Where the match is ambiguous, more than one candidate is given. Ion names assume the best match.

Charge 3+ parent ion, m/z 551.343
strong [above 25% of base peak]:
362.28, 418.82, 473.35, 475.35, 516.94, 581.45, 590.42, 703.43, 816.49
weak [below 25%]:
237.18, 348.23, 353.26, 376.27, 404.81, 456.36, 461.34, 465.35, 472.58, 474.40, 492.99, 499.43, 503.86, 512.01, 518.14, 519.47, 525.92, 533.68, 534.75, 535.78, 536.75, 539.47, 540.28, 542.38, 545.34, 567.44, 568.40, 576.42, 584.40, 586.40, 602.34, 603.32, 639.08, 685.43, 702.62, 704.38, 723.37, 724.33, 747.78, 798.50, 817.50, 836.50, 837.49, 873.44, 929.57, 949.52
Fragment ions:
m/z 353.26: b(5)-H2O²⁺
m/z 362.28: b(5)²⁺
m/z 376.27: y(1)
m/z 418.82: b(6)²⁺
m/z 473.35: y(2)
m/z 474.40: y(2) iso1
m/z 475.35: b(7)²⁺
m/z 516.94: b(8)-H2O²⁺
m/z 525.92: b(8)²⁺
m/z 533.68: y(7)²⁺
m/z 545.34: precursor-H2O³⁺
m/z 581.45: b(9)-H2O²⁺
m/z 584.40: y(3)-H2O
m/z 586.40: b(4)
m/z 590.42: b(9)²⁺
m/z 602.34: y(3)
m/z 603.32: y(3) iso1
m/z 703.43: y(4)
m/z 704.38: y(4) iso1
m/z 723.37: b(5)
m/z 724.33: b(5) iso1
m/z 816.49: y(5)
m/z 817.50: y(5) iso1
m/z 836.50: b(6)
m/z 837.49: b(6) iso1
m/z 929.57: y(6)
Peptide call: (+229.16)-LGVSHIITEPK(+229.16)
Assignment confidence: 99%
Calculated mass: 1651.0074 Da | Protein's organism: Homo sapiens

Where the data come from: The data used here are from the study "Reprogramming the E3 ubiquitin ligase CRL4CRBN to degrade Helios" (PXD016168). Source species: Homo sapiens. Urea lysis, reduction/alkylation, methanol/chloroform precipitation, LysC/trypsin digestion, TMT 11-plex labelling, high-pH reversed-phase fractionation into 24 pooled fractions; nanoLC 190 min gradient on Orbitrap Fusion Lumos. Peptides were generated by digestion with trypsin. Which instrument and fragmentation? Orbitrap Fusion Lumos and CID. Fragment tolerance: 0.5 m/z.